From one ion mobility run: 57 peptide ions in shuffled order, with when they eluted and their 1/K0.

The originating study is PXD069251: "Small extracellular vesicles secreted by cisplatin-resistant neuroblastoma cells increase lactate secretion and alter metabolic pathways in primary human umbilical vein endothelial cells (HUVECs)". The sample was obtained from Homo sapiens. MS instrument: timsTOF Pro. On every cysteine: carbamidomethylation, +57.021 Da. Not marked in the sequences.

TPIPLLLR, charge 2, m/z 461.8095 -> 1/K0 0.820, RT 39.3 min
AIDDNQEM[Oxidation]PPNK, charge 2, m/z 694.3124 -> 1/K0 0.932, RT 10.7 min
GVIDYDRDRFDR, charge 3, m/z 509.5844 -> 1/K0 0.774, RT 19.0 min
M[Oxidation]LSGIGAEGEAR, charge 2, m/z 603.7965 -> 1/K0 0.906, RT 16.1 min
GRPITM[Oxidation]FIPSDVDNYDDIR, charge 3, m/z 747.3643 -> 1/K0 0.910, RT 37.0 min
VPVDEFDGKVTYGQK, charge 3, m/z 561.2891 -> 1/K0 0.844, RT 23.5 min
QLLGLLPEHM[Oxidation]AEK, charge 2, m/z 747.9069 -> 1/K0 1.019, RT 29.5 min
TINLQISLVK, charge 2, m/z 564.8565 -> 1/K0 0.878, RT 38.2 min
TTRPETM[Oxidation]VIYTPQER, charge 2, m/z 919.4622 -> 1/K0 1.100, RT 18.4 min
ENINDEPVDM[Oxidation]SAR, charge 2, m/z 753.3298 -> 1/K0 0.981, RT 15.1 min
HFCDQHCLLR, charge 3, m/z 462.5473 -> 1/K0 0.782, RT 13.6 min
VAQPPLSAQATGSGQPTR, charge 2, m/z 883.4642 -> 1/K0 1.079, RT 18.4 min
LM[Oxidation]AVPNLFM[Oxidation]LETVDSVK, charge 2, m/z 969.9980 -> 1/K0 1.246, RT 44.0 min
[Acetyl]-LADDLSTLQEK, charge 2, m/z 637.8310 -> 1/K0 0.934, RT 31.4 min
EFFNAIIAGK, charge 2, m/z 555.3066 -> 1/K0 0.857, RT 38.3 min
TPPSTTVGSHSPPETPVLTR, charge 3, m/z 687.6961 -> 1/K0 0.873, RT 21.8 min
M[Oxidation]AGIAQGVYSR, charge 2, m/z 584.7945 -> 1/K0 0.888, RT 17.4 min
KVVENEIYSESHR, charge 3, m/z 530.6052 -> 1/K0 0.801, RT 11.6 min
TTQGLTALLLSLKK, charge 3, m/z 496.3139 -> 1/K0 0.818, RT 43.1 min
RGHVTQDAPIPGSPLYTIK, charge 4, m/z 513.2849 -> 1/K0 0.834, RT 26.6 min
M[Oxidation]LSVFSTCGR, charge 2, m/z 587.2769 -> 1/K0 0.874, RT 25.2 min
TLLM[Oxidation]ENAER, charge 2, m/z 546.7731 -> 1/K0 0.861, RT 15.8 min
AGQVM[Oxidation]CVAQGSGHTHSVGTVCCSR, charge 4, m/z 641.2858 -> 1/K0 0.855, RT 11.7 min
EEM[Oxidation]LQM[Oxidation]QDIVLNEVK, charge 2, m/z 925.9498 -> 1/K0 1.080, RT 32.4 min
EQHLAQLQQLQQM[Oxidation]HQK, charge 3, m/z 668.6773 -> 1/K0 0.930, RT 17.7 min
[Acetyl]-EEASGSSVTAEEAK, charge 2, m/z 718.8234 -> 1/K0 0.952, RT 13.8 min
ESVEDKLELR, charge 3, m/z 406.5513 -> 1/K0 0.727, RT 21.7 min
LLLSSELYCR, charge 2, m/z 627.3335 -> 1/K0 0.941, RT 34.1 min
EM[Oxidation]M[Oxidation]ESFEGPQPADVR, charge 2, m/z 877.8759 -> 1/K0 1.066, RT 22.0 min
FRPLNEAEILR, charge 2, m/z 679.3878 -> 1/K0 0.979, RT 29.1 min
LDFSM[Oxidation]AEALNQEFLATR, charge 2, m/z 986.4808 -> 1/K0 1.148, RT 46.0 min
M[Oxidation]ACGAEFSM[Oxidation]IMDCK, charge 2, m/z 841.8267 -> 1/K0 1.034, RT 30.2 min
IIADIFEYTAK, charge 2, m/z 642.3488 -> 1/K0 0.938, RT 41.7 min
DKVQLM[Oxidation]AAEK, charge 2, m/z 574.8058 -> 1/K0 0.897, RT 10.7 min
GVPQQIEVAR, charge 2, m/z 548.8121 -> 1/K0 0.867, RT 19.9 min
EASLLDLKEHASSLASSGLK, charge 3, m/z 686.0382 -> 1/K0 0.917, RT 34.2 min
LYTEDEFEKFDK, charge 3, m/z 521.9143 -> 1/K0 0.823, RT 28.1 min
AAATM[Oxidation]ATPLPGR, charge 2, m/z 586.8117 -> 1/K0 0.876, RT 15.2 min
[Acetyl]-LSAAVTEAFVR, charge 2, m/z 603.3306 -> 1/K0 0.956, RT 40.1 min
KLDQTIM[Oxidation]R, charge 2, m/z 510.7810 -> 1/K0 0.843, RT 9.9 min
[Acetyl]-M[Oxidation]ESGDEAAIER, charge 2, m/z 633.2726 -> 1/K0 0.951, RT 18.4 min
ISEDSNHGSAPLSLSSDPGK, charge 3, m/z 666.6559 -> 1/K0 0.838, RT 20.0 min
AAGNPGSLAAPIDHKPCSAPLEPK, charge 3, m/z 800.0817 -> 1/K0 0.996, RT 23.0 min
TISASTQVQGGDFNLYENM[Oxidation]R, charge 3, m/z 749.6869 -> 1/K0 0.983, RT 31.4 min
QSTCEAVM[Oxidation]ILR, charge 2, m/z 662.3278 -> 1/K0 0.925, RT 25.0 min
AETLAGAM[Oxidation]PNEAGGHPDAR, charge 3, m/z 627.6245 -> 1/K0 0.898, RT 13.2 min
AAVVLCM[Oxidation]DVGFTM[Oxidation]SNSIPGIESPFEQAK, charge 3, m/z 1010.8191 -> 1/K0 1.071, RT 48.1 min
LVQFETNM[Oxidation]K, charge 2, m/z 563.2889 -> 1/K0 0.869, RT 18.2 min
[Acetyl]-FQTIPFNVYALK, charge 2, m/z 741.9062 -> 1/K0 1.031, RT 29.2 min
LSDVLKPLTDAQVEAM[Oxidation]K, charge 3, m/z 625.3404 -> 1/K0 0.866, RT 31.7 min
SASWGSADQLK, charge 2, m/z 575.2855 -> 1/K0 0.875, RT 19.9 min
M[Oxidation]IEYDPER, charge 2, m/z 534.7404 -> 1/K0 0.833, RT 16.0 min
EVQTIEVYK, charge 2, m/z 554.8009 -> 1/K0 0.878, RT 21.5 min
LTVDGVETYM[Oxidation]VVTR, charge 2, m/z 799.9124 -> 1/K0 1.021, RT 33.0 min
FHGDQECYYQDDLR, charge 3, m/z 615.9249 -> 1/K0 0.829, RT 20.3 min
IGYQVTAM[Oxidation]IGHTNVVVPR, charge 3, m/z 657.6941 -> 1/K0 0.920, RT 31.0 min
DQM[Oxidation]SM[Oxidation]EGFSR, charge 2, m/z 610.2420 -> 1/K0 0.884, RT 11.6 min